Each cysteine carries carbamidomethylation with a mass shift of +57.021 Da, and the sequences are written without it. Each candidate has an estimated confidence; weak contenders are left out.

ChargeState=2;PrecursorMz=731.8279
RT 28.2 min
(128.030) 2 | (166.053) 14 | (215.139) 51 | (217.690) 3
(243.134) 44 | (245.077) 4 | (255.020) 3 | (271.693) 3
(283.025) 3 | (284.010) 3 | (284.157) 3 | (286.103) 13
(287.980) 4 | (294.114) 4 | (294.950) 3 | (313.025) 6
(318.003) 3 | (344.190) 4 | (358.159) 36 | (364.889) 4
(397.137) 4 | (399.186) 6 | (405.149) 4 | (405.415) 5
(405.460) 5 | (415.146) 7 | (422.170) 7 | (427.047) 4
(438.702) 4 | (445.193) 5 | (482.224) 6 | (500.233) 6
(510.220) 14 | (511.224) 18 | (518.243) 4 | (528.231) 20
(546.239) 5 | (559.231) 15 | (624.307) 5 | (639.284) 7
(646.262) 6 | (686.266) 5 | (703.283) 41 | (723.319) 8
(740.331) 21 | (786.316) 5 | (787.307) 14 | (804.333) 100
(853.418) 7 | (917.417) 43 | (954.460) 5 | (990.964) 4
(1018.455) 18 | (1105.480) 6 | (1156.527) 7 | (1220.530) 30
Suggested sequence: LEDSTITGSHQQM[+15.9949] [secure]
Theoretical neutral mass: 1461.6406 Da
Explained intensity: 78%
Bond coverage: 11 of 12
Precursor neutral mass: 1461.641 Da
Residues the ladder does not order: L1-E2
Matched peaks: 166.05 [y1 +M[+15.9949]], 294.11 [y2 +Q], 422.17 [y3 +Q], 559.23 [y4 +H], 646.26 [y5 +S], 703.28 [y6 +G], 804.33 [y7 +T], 917.42 [y8 +I], 1018.46 [y9 +T], 1220.53 [y11 +DS], 243.13 [b2 +LE], 358.16 [b3 +D], 445.19 [b4 +S], 546.24 [b5 +T], 405.15 [y3-NH3], 639.28 [y6-CH4SO], 686.27 [y6-NH3], 740.33 [y7-CH4SO], 786.32 [y7-H2O], 787.31 [y7-NH3], 853.42 [y8-CH4SO], 954.46 [y9-CH4SO], 1156.53 [y11-CH4SO], 528.23 [b5-H2O], 215.14 [a2], 518.24 [a5], 723.32 [p-NH3 2+], 245.08 [ED internal]

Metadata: Material from Homo sapiens was analysed. Fragmentation: HCD.